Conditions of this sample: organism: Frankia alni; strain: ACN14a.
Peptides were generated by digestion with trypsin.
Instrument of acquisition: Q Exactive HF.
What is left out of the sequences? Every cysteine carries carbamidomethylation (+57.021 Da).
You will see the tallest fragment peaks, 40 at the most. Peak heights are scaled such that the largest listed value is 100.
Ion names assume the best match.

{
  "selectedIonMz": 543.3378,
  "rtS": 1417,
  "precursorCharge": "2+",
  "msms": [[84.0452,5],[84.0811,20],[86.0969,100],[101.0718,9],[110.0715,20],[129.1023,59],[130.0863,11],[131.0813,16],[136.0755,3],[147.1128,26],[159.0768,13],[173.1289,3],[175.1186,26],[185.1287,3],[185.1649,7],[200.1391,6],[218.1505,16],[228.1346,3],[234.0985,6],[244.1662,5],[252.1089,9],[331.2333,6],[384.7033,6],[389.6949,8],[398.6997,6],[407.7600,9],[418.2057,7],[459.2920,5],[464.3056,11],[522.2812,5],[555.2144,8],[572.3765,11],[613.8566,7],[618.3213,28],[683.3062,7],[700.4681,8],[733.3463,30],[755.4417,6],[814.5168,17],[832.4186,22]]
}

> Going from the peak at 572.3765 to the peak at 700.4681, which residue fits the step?
Gap 128.0916: lysine (K), residue mass 128.0950.

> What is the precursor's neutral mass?
1084.661 Da [(m/z − 1.00728) × 2].

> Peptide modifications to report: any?
No, there is none to report.

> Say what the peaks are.
L/I immonium = 86.0969 | y1-H2O = 129.1023 | y1 = 147.1128 | K-NH3 immonium = 84.0811 | y7 = 814.5168 | a2 = 131.0813 | y2 = 218.1505 | b2 = 159.0768 | y1-NH3 = 130.0863 | y8^2+ = 464.3056 | y5 = 572.3765 | Q immonium = 101.0718 | y7^2+ = 407.7600 | y6 = 700.4681 | y2-H2O = 200.1391 | b7 = 755.4417 | y3 = 331.2333 | Q-NH3 immonium = 84.0452 | a3 = 244.1662 | y4 = 459.2920 | int. AI = 185.1287 | int. IN = 228.1346

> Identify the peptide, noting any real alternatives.
SAINKLQIAK, 0.99

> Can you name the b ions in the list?
b2 and b7.

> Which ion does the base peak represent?
For m/z 86.0969, the assignment is L/I immonium: the immonium ion of leucine or isoleucine.

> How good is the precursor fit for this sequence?
m/z (calc) = 543.3375; error = +0.6 ppm.